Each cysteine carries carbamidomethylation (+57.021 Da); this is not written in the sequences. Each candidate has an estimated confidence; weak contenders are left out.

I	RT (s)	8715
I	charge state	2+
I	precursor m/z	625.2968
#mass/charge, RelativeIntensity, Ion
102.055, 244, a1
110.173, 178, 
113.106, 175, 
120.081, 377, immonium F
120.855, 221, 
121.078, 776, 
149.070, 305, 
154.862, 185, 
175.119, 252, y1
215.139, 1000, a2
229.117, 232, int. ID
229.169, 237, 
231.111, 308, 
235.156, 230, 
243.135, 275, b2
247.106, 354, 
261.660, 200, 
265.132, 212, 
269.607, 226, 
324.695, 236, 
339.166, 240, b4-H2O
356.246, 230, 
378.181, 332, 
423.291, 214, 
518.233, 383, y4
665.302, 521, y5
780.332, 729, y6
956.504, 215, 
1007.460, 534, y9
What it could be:
* EIGGIDFPMDR	0.75
* ELAGVDFPMDR	0.25
Another sequence also explains some of the peaks.
Measured neutral mass: 1248.579 Da

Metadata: The origin of the sample is Physcomitrium patens. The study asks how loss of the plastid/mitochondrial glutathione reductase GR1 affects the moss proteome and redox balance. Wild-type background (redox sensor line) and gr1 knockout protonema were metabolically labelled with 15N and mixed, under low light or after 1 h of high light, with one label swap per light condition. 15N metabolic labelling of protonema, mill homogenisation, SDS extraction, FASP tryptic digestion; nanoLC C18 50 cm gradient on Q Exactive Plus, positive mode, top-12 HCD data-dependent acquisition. Conditions of this sample: material: protonema; treatment: low light; mixed genotypes: wild type background (plastid roGFP2 sensor line) and gr1 knockout. The peptides result from digestion with trypsin. Fragmentation technique: HCD.